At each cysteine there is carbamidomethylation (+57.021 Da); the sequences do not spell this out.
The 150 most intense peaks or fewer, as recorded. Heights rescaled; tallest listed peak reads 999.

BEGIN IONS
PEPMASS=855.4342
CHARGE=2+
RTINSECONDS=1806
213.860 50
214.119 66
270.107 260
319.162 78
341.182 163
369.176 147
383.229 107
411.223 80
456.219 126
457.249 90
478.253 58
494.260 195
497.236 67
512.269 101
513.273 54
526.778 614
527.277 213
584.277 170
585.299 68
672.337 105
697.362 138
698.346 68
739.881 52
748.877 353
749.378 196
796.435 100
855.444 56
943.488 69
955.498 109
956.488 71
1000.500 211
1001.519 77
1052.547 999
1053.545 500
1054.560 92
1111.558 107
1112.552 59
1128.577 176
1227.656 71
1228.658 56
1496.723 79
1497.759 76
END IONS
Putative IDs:
1. VNPGDVQGFVIGAHGDK, confident
Modified residues: none; Formula: C75H116N22O24; Theoretical neutral mass: 1708.8533 Da; Mass error: +0.3 ppm; Measured neutral mass: 1708.854 Da
Fragment annotation: b2 = 214.119, internal PGD = 270.107, y3 = 319.162, internal PGDV = 369.176, y4 = 456.219, internal PGDVQ = 497.236, y6 = 584.277, y7 = 697.362, y15-H2O^2 = 739.881, y15^2 = 748.877, y15^2+i = 749.378, y8 = 796.435, y9 = 943.488, y11-NH3 = 1111.558, y11-NH3+i = 1112.552, y11 = 1128.577, y12 = 1227.656, y12+i = 1228.658, y15 = 1496.723

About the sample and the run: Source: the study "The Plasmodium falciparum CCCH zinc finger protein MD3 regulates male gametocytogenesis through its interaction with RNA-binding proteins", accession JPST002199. Experimental condition: organism: Plasmodium falciparum. Peptides were generated by digestion with trypsin. Spectra were acquired by HCD fragmentation.